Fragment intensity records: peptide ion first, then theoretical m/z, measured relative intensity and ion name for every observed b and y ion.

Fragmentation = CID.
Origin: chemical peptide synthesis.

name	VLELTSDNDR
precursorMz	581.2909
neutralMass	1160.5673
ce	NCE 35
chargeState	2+
(213.160,27%) = b2
(290.146,2%) = y2
(342.202,32%) = b3
(354.151,4%) = y6²⁺
(404.189,9%) = y3
(410.693,2%) = y7²⁺
(455.286,29%) = b4
(475.215,15%) = y8²⁺
(519.216,21%) = y4
(531.757,9%) = y9²⁺
(556.334,24%) = b5
(606.248,75%) = y5
(643.366,5%) = b6
(707.295,100%) = y6
(758.393,4%) = b7
(820.380,60%) = y7
(872.436,2%) = b8
(949.422,83%) = y8
(987.463,3%) = b9
(1062.506,2%) = y9
$$$$

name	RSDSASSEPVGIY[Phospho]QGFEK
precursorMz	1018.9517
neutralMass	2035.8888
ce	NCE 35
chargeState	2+
(359.167,17%) = b3
(423.224,3%) = y3
(446.199,4%) = b4
(480.245,12%) = y4
(517.237,8%) = b5
(604.269,8%) = b6
(608.304,6%) = y5
(609.284,1%) = y10²⁺
(673.805,2%) = y11²⁺
(691.301,13%) = b7
(807.843,2%) = b15²⁺
(820.343,100%) = b8
(851.333,39%) = y6
(917.396,5%) = b9
(945.899,4%) = b17²⁺
(964.418,6%) = y7
(1021.439,2%) = y8
(1073.486,9%) = b11
(1120.507,7%) = y9
(1186.570,35%) = b12
(1217.560,62%) = y10
(1346.603,2%) = y11
(1429.599,7%) = b13
(1433.635,5%) = y12
(1520.667,7%) = y13
(1557.658,5%) = b14
(1591.704,1%) = y14
(1614.680,3%) = b15
(1678.736,11%) = y15
(1761.748,4%) = b16
(1793.763,3%) = y16
(1890.791,4%) = b17
$$$$

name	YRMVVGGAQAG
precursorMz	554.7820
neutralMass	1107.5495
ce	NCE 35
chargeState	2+
(275.135,5%) = y3
(320.172,5%) = b2
(325.178,1%) = b5²⁺
(346.172,2%) = y4
(353.689,1%) = b6²⁺
(382.200,2%) = b7²⁺
(403.194,3%) = y5
(417.718,20%) = b8²⁺
(451.212,7%) = b3
(460.215,38%) = y6
(473.250,9%) = y10²⁺
(481.747,50%) = b9²⁺
(517.266,100%) = b10²⁺
(559.283,2%) = y7
(649.349,57%) = b5
(658.352,3%) = y8
(706.370,10%) = b6
(763.392,12%) = b7
(789.392,8%) = y9
(834.429,21%) = b8
(945.493,1%) = y10
(962.488,24%) = b9
$$$$

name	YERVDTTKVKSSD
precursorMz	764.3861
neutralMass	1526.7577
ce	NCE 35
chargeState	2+
(293.113,2%) = b2
(308.109,1%) = y3
(436.204,36%) = y4
(449.214,5%) = b3
(490.748,8%) = y9²⁺
(497.254,11%) = b8²⁺
(535.272,19%) = y5
(546.788,56%) = b9²⁺
(548.283,15%) = b4
(610.835,100%) = b10²⁺
(618.333,18%) = y11²⁺
(654.351,29%) = b11²⁺
(663.367,58%) = y6
(682.854,14%) = y12²⁺
(697.867,49%) = b12²⁺
(865.463,40%) = y8
(980.490,3%) = y9
(993.500,58%) = b8
(1079.558,5%) = y10
(1092.568,43%) = b9
(1220.663,2%) = b10
$$$$

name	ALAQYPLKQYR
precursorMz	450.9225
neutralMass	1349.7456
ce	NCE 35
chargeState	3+
(185.128,18%) = b2
(338.182,7%) = y2
(402.740,3%) = y6²⁺
(443.263,3%) = b8²⁺
(484.272,2%) = y7²⁺
(548.301,7%) = y8²⁺
(583.819,100%) = y9²⁺
(640.362,8%) = y10²⁺
$$$$

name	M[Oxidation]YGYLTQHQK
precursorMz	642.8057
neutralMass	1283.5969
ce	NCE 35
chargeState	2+
(275.171,15%) = y2
(311.106,35%) = b2
(368.127,35%) = b3
(377.714,6%) = y6²⁺
(412.230,41%) = y3
(487.756,29%) = y8²⁺
(531.191,24%) = b4
(540.289,18%) = y4
(569.288,15%) = y9²⁺
(745.323,6%) = b6
(754.421,82%) = y6
(873.381,9%) = b7
(917.484,38%) = y7
(974.505,100%) = y8
(1010.440,32%) = b8
(1137.569,6%) = y9
(1138.499,18%) = b9
$$$$

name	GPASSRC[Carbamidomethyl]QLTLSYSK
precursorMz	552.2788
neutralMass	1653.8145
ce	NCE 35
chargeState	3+
(226.119,7%) = b3
(313.151,3%) = b4
(349.690,1%) = y6²⁺
(358.661,1%) = b7²⁺
(397.208,3%) = y3
(400.183,2%) = b5
(406.232,1%) = y7²⁺
(422.690,6%) = b8²⁺
(470.261,13%) = y8²⁺
(479.232,17%) = b9²⁺
(484.240,9%) = y4
(529.756,15%) = b10²⁺
(586.298,4%) = b11²⁺
(597.324,11%) = y5
(628.327,8%) = y10²⁺
(629.814,3%) = b12²⁺
(671.843,22%) = y11²⁺
(698.372,32%) = y6
(715.359,86%) = y12²⁺
(716.314,7%) = b7
(750.877,100%) = y13²⁺
(754.862,4%) = b14²⁺
(799.404,2%) = y14²⁺
(811.456,7%) = y7
(844.373,3%) = b8
(957.457,2%) = b9
$$$$

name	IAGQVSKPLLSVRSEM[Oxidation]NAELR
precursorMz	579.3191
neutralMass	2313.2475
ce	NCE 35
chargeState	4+
(185.128,3%) = b2
(288.203,2%) = y2
(370.208,2%) = b4
(417.246,2%) = y3
(469.277,3%) = b5
(474.245,1%) = y12³⁺
(504.316,1%) = b10²⁺
(522.638,1%) = b15³⁺
(544.291,7%) = y14³⁺
(556.309,2%) = b6
(561.272,3%) = y9²⁺
(609.665,2%) = b17³⁺
(610.806,3%) = y10²⁺
(616.000,15%) = y16³⁺
(633.344,2%) = b18³⁺
(649.023,18%) = y17³⁺
(654.322,13%) = y11²⁺
(684.404,2%) = b7
(691.709,5%) = y18³⁺
(710.864,100%) = y12²⁺
(734.395,40%) = y20³⁺
(815.933,9%) = y14²⁺
(913.993,2%) = b17²⁺
$$$$

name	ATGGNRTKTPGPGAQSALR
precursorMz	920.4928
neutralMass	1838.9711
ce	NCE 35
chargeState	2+
(446.272,4%) = y4
(557.279,16%) = b6
(574.331,4%) = y5
(642.357,2%) = y13²⁺
(645.368,4%) = y6
(658.327,6%) = b7
(697.860,4%) = b15²⁺
(702.389,4%) = y7
(720.408,8%) = y14²⁺
(776.895,6%) = b17²⁺
(786.422,22%) = b8
(799.442,14%) = y8
(805.940,4%) = y16²⁺
(833.437,10%) = b18²⁺
(834.450,14%) = y17²⁺
(856.464,10%) = y9
(884.974,4%) = y18²⁺
(887.469,14%) = b9
(953.516,100%) = y10
(1041.544,8%) = b11
(1054.564,31%) = y11
(1138.596,4%) = b12
(1182.659,22%) = y12
(1195.618,4%) = b13
(1266.655,8%) = b14
(1283.707,33%) = y13
(1394.714,4%) = b15
(1665.867,18%) = b18
$$$$